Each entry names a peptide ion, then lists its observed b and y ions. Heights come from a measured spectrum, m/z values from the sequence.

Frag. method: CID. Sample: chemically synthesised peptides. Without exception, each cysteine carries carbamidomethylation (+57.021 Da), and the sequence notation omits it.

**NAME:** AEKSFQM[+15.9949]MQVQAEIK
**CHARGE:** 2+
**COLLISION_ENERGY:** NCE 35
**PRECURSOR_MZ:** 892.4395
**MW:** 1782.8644
         m/z    Rel. Int.          ion
======================================
     260.197         0.08           y2
     329.182         0.12           b3
     389.239         0.08           y3
     416.214         0.12           b4
     460.277         0.25           y4
     549.241         0.21         b9++
     563.282         0.17           b5
     588.335         0.38           y5
     662.805         0.04        b11++
     684.836         0.04        y11++
     687.404         0.29           y6
     691.341         0.25           b6
     698.323         0.08        b12++
     728.352         0.12        y12++
     762.845         0.21        b13++
     792.400         1.00        y13++
     815.462         0.25           y7
     819.387         0.17        b14++
     838.376         0.08           b7
     856.921         0.12        y14++
     969.417         0.12           b8
    1093.538         0.50           y9
    1097.475         0.12           b9
    1196.544         0.29          b10
    1221.597         0.33          y10
    1324.602         0.25          b11
    1368.665         0.38          y11
    1395.640         0.12          b12
    1455.697         0.46          y12
    1524.682         0.33          b13
    1637.766         0.12          b14
END

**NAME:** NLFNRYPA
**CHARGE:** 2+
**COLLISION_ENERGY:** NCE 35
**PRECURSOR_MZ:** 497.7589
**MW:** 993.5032
         m/z    Rel. Int.          ion
======================================
     187.108         0.38           y2
     228.134         0.28           b2
     350.171         0.06           y3
     375.203         0.26           b3
     384.195         0.07         y6++
     404.709         0.04         b6++
     440.737         0.12         y7++
     453.235         0.14         b7++
     489.246         0.29           b4
     506.272         0.06           y4
     620.315         0.36           y5
     645.347         0.07           b5
     767.383         1.00           y6
     808.410         0.69           b6
END

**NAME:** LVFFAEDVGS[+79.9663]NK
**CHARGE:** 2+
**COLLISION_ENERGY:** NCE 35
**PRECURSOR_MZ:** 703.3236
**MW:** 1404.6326
         m/z    Rel. Int.          ion
======================================
     213.160         0.29           b2
     261.156         0.11           y2
     350.139         0.01         y6++
     360.228         0.39           b3
     414.660         0.07         y7++
     428.154         0.61           y3
     450.179         0.10         y8++
     485.176         0.38           y4
     507.297         0.21           b4
     523.713         0.15         y9++
     578.334         0.50           b5
     584.244         0.31           y5
     597.247         0.95        y10++
     646.782         0.41        y11++
     707.376         0.19           b6
     822.403         0.50           b7
     828.313         0.36           y7
     899.351         0.72           y8
     921.472         1.00           b8
     978.493         0.68           b9
    1046.419         0.62           y9
    1145.491         0.07          b10
    1193.487         0.86          y10
    1259.534         0.22          b11
    1292.556         0.02          y11
END

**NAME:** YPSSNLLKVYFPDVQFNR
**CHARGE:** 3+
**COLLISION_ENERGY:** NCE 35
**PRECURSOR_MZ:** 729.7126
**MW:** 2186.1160
         m/z    Rel. Int.          ion
======================================
     261.123         0.02           b2
     332.182         0.01         y5++
     389.696         0.03         y6++
     435.187         0.04           b4
     436.230         0.08           y3
     438.222         0.45         y7++
     501.785         0.05         b9++
     511.756         0.18         y8++
     549.230         0.03           b5
     564.289         0.16           y4
     583.316         0.04        b10++
     593.288         0.04         y9++
     642.822         0.23        y10++
     656.850         0.08        b11++
     662.314         0.09           b6
     663.357         0.19           y5
     705.377         0.06        b12++
     706.870         0.18        y11++
     762.890         0.06        b13++
     763.412         0.17        y12++
     775.398         0.12           b7
     778.384         0.14           y6
     812.424         0.02        b14++
     819.954         0.08        y13++
     875.437         1.00           y7
     876.454         0.60        b15++
     903.493         0.06           b8
     920.491         0.06        y15++
     949.988         0.04        b16++
     964.007         0.42        y16++
    1002.562         0.09           b9
    1007.009         0.03        b17++
    1012.534         0.12        y17++
    1022.505         0.27           y8
    1165.625         0.06          b10
    1185.569         0.10           y9
    1284.637         0.05          y10
    1312.694         0.14          b11
END

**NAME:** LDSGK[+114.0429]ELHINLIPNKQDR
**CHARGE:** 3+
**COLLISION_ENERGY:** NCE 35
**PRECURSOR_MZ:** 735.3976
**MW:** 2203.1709
         m/z    Rel. Int.          ion
======================================
     229.118         0.02           b2
     316.150         0.03           b3
     372.680         0.03         b6++
     379.201         0.20         y6++
     418.204         0.03           y3
     435.743         0.03         y7++
     492.285         0.02         y8++
     497.751         0.03         b8++
     546.299         0.07           y4
     549.307         0.07         y9++
     554.293         0.10         b9++
     605.849         0.15        y10++
     611.315         0.15        b10++
     615.310         0.17           b5
     667.857         0.22        b11++
     674.378         0.20        y11++
     724.399         0.35        b12++
     744.352         0.03           b6
     757.395         1.00           y6
     772.925         0.03        b13++
     795.442         0.10        y13++
     829.947         0.05        b14++
     857.436         0.10           b7
     870.479         0.12           y7
     893.994         0.02        b15++
     916.510         0.10        y14++
     945.021         0.05        y15++
     958.023         0.07        b16++
     983.563         0.05           y8
     988.537         0.30        y16++
     994.495         0.05           b8
    1015.537         0.13        b17++
    1046.051         0.05        y17++
    1097.606         0.07           y9
    1107.579         0.05           b9
    1210.690         0.03          y10
    1221.622         0.02          b10
    1334.706         0.02          b11
    1447.790         0.03          b12
END